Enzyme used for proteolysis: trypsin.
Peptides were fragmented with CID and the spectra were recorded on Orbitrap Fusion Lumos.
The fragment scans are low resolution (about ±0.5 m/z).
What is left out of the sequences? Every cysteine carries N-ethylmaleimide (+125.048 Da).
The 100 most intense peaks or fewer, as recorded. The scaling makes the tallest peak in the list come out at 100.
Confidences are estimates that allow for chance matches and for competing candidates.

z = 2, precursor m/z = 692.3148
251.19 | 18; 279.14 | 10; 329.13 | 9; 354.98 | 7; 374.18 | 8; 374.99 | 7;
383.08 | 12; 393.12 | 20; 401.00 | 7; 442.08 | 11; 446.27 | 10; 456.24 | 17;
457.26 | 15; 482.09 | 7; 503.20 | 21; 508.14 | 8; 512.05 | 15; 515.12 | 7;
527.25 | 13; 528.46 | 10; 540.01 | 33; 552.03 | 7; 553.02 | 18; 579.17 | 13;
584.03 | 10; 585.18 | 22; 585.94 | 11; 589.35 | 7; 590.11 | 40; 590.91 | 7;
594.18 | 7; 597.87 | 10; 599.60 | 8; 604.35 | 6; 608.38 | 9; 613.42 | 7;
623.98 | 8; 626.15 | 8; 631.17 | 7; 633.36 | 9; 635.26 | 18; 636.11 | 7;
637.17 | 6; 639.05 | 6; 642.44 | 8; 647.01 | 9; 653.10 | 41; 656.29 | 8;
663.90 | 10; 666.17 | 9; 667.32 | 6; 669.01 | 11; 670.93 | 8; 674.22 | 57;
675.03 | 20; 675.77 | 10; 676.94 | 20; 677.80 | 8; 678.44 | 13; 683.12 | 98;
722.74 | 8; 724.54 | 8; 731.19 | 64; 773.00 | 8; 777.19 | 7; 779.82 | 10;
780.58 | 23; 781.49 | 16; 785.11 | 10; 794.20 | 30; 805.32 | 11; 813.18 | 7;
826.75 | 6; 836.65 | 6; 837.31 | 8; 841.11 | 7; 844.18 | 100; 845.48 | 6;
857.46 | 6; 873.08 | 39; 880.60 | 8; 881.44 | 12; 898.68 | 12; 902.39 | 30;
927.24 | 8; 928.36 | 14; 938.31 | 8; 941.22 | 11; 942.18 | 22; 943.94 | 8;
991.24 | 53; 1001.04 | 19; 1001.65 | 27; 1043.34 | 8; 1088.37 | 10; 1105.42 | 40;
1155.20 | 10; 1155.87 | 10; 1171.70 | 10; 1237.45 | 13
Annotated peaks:
b2 279.14
y3 374.18
b3 393.12
y4 503.20
a4 512.05
b4 540.01
b5 653.10
p-18^2 683.12
y5 731.19
y6 844.18
y7 991.24
y8-17 1088.37
y8 1105.42
b9 1237.45
Best candidate: DYNFLCENLK
Posterior probability: 0.99
Mods: only the fixed ones
Elemental formula: C62H90N14O20S
Theoretical neutral mass: 1382.6177 Da
Bond coverage: 7 of 9
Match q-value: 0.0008
Measured neutral mass: 1382.615 Da
Order taken from the database: D1-Y2, N8-L9